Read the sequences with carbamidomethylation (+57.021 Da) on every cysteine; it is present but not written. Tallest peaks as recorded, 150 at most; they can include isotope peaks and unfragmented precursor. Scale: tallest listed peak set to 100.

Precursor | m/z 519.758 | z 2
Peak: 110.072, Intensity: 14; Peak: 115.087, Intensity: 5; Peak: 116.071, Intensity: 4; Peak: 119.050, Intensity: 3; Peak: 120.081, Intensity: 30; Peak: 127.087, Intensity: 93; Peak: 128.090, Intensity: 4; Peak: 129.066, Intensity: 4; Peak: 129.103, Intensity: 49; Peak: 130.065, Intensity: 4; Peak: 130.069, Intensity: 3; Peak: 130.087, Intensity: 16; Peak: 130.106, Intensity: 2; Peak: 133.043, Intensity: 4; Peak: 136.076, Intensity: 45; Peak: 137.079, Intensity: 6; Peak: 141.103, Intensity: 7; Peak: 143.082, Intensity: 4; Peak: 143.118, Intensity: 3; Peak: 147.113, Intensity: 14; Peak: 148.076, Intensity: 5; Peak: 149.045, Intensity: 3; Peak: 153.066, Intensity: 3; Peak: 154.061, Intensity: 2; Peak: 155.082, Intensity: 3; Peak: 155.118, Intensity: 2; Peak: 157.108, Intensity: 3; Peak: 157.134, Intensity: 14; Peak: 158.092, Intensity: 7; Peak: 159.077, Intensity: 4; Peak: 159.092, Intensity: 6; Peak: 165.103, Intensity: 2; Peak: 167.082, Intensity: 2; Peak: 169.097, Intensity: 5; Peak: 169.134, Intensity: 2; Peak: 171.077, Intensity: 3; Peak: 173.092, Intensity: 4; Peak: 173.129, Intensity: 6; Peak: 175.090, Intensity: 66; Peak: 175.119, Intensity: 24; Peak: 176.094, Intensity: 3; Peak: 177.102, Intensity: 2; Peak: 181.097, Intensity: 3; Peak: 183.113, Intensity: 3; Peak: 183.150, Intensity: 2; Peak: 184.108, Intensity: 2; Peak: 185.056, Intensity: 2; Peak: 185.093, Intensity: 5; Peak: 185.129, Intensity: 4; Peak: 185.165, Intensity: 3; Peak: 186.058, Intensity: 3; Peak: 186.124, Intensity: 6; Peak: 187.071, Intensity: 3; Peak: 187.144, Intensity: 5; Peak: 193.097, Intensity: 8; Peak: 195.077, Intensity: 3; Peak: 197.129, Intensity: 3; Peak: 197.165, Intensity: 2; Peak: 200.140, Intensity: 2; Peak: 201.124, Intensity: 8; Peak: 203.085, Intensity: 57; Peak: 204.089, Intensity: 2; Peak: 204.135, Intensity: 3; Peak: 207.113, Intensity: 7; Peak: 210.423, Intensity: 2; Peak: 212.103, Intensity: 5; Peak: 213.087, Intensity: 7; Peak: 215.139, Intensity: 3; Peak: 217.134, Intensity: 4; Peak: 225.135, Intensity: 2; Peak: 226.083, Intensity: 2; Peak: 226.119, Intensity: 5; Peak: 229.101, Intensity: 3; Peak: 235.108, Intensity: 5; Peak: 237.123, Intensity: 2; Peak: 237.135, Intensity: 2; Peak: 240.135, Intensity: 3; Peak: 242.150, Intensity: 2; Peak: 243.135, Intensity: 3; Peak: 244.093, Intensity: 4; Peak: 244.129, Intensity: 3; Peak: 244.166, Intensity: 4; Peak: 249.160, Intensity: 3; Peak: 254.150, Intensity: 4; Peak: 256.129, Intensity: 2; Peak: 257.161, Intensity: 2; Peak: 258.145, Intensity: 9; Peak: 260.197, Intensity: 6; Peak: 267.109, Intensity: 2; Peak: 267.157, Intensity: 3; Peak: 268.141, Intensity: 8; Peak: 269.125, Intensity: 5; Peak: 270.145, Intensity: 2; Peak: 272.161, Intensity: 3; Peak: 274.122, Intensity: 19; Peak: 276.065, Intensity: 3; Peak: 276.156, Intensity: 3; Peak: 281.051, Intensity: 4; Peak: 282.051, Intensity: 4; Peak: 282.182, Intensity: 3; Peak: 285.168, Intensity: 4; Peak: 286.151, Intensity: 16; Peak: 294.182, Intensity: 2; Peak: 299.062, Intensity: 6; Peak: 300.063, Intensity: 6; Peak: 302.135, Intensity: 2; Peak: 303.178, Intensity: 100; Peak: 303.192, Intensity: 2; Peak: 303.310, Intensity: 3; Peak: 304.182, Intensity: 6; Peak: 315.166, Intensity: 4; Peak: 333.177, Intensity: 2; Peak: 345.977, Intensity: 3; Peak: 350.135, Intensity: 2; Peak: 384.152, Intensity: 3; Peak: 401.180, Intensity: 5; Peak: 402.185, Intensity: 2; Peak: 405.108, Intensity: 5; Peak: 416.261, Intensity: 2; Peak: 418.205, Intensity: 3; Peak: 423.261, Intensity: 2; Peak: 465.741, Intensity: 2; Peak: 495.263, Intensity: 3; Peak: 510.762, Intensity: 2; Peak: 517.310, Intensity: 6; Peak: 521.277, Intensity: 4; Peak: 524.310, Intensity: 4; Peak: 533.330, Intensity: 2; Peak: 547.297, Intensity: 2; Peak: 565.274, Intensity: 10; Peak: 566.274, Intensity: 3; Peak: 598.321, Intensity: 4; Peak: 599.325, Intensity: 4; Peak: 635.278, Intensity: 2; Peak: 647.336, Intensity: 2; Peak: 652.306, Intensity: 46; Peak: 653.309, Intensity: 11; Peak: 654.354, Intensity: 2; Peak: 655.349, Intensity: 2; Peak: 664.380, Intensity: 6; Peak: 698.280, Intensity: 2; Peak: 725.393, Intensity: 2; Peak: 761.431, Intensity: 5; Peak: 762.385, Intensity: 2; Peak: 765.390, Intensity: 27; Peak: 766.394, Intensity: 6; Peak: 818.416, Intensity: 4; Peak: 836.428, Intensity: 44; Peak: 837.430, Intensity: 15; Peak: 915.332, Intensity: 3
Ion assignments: 120.081 -> F immonium; 157.108 -> y1-H2O; 157.134 -> int AL-CO; 158.092 -> y1-NH3; 173.129 -> int LS-CO; 175.090 -> a2; 175.119 -> y1; 176.094 -> a2 iso1; 183.113 -> int LS-H2O; 185.129 -> int AL; 201.124 -> int LS; 203.085 -> b2; 204.089 -> b2 iso1; 207.113 -> int SF-CO; 235.108 -> int SF; 244.093 -> int DQ; 254.150 -> int ALS-H2O; 272.161 -> int ALS; 274.122 -> b3; 285.168 -> y2-H2O; 286.151 -> y2-NH3; 303.178 -> y2; 304.182 -> y2 iso1; 350.135 -> int SFD; 401.180 -> y3-NH3; 402.185 -> y3-NH3 iso1; 418.205 -> y3; 565.274 -> y4; 566.274 -> y4 iso1; 635.278 -> y5-NH3; 652.306 -> y5; 653.309 -> y5 iso1; 765.390 -> y6; 766.394 -> y6 iso1; 818.416 -> y7-H2O; 836.428 -> y7; 837.430 -> y7 iso1
Putative IDs:
1) AMALSFDQR [99%]
Mods: none; Elemental formula: C44H71N13O14S; Share of listed intensity explained: 49%; Bond coverage: 7 of 8; From protein: Lipopolysaccharide-responsive and beige-like anchor protein (Lrba, Q9ESE1); Position in protein: 2819-2827; Neutral mass: 1037.501 Da; Order not shown by the fragments: A1-M2

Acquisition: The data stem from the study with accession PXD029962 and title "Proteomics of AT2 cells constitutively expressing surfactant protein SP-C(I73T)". The sample originates from Mus musculus. Sample details: strain: C57BL/6J; material: isolated lung alveolar type 2 cells; genotype: wild type (WT/CreERT). Proteins were proteolysed with trypsin. Run on Q Exactive HF, fragmented with HCD.